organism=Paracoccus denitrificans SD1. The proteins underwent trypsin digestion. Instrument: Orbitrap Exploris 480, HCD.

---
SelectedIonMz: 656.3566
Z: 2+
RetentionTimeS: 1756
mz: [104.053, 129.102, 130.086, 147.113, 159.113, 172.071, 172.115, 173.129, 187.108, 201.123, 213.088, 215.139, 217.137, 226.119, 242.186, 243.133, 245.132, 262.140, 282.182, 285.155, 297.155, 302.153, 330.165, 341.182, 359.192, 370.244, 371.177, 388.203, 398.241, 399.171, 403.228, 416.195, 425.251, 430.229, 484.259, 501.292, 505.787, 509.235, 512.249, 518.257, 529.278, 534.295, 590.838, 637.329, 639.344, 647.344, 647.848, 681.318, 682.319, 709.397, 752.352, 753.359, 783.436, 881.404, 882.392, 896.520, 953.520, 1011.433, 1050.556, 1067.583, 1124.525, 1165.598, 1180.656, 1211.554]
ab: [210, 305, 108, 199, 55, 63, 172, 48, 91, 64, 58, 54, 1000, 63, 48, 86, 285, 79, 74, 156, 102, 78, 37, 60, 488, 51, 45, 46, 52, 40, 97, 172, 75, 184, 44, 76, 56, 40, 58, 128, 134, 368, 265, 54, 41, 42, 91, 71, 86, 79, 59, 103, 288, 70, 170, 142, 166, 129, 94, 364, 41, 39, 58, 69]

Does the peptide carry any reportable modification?
No, none to report.

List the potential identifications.
MLGNLKPQAPDK [99%]

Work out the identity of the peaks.
y1 at 147.113, y2 at 262.140, y3 at 359.192, y4 at 430.229, y7 at 783.436, y8 at 896.520, y9^2+ at 505.787, y10 at 1067.583, y10^2+ at 534.295, y11^2+ at 590.838, b2 at 245.132, b3 at 302.153, b4 at 416.195, b5 at 529.278, b9 at 953.520, b11 at 1165.598, y1-H2O at 129.102, y1-NH3 at 130.086, y3-H2O at 341.182, y6-H2O at 637.329, b4-NH3 at 399.171, b5-NH3 at 512.249, a2 at 217.137, a4 at 388.203, precursor-NH3^2+ at 647.848, GN internal at 172.071, PD internal at 213.088, PQ internal at 226.119, LK internal at 242.186, LGN internal at 285.155, PQA internal at 297.155, LGNL internal at 398.241, KPQA internal at 425.251, PQAPD internal at 509.235, imm M at 104.053

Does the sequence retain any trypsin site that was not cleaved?
There are none.

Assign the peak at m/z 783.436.
m/z 783.436 is labelled y7, which refers to the last 7 residues (KPQAPDK), charge 1+.

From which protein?
Aromatic-amino-acid aminotransferase (tyrB, P95468), residues 1 to 12 (other genes whose proteins hold it: 1).

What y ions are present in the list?
y1, y2, y3, y4, y7, y8, y9, y10 and y11.